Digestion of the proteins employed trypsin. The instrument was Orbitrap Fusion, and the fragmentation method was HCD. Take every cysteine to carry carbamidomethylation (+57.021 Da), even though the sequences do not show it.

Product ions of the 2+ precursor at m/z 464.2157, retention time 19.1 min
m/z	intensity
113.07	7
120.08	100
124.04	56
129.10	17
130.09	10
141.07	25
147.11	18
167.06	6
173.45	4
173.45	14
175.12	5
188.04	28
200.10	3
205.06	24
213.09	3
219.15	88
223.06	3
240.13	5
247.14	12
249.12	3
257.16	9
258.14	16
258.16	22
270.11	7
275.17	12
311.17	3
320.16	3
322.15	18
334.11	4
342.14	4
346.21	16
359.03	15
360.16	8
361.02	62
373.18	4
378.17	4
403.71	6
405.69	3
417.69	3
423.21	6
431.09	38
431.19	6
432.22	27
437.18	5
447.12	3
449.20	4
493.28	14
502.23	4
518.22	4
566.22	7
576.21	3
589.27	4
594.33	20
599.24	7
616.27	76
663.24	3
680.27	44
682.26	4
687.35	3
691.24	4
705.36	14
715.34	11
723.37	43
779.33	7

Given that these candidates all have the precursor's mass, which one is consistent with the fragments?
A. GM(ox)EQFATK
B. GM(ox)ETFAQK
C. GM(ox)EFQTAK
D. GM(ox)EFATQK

Option: B; peptide: GM(ox)ETFAQK.

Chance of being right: 0.99
Explained peaks:
120.08  immonium F
129.10  y1-H2O
130.09  y1-NH3
141.07  b2-CH4SO
147.11  y1
205.06  b2
247.14  y4++
257.16  y2-H2O
258.14  y2-NH3
270.11  b3-CH4SO
275.17  y2
320.16  int. TFA
334.11  b3
346.21  y3
360.16  int. ETF-H2O
378.17  int. ETF
432.22  prec-CH4SO++
449.20  int. ETFA
493.28  y4
518.22  b5-CH4SO
589.27  b6-CH4SO
594.33  y5
705.36  y6-H2O
723.37  y6
Probable second peptide in the scan: FVNEDM(ox)R, 2+, precursor 463.71. Ions: y1 175.12, y2 322.15, y3 437.18, y4 566.22, y5 680.27, y6 779.33